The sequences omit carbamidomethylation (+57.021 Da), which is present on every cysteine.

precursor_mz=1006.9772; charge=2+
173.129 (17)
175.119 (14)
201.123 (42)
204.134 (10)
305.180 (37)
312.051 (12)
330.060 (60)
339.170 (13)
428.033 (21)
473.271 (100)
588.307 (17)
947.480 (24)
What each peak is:
- y(2) +GK, 204.134
- y(3) +T, 305.180
- y(5) +PA, 473.271
- y(9), 947.480
- b(2) +TV, 201.123
- a(2), 173.129
Interpretation: TVISSSNETM[+15.9949]PVYDPATGK
Certainty: very likely
Modifications: oxidation on M10 | Chemical formula: C85H137N21O33S | Precursor error: -0.5 ppm | Explained intensity: 63% | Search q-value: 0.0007

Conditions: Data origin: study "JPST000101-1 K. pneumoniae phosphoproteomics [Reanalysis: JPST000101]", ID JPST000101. Species: Klebsiella pneumoniae. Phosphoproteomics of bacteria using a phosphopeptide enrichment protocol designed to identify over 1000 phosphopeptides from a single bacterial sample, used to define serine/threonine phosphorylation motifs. Sample details: extract: phosphopeptide enrichment. Protease: trypsin. Instrument used: TripleTOF 5600.